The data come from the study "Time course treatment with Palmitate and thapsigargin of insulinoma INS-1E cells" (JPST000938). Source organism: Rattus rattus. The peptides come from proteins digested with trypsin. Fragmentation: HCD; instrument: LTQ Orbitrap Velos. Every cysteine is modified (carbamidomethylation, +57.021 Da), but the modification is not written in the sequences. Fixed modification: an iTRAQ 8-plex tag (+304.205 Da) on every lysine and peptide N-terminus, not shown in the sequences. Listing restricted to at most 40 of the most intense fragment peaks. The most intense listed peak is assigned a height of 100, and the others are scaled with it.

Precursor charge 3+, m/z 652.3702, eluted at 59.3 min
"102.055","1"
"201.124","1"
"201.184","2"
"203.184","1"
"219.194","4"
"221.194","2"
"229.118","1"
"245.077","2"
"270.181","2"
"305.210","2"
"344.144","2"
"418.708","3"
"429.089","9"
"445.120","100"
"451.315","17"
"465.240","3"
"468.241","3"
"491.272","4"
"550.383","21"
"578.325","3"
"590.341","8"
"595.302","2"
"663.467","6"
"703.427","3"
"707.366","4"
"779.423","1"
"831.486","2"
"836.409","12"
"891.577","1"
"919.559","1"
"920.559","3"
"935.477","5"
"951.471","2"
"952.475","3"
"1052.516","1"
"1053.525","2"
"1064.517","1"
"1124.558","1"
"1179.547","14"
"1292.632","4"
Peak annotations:
451.315  y1+
550.383  y2+
663.467  y3+
891.577  y5+
465.240  b1+
578.325  b2+
707.366  b3+
836.409  b4+
935.477  b5+
1064.517  b6+
1179.547  b7+
1292.632  b8+
344.144  int. VED
102.055  imm E
305.210  cleaved tag
Best candidate: CLEEVEDLIVK
Reliability: confident, 99%
Alternative assignments: none close
PTMs: only the fixed ones; Molecular formula: C72[13C]14H147N19[15N]2O27S; Share of listed intensity explained: 37%; Bonds covered: 10 of 10; Precursor neutral mass: 1954.089 Da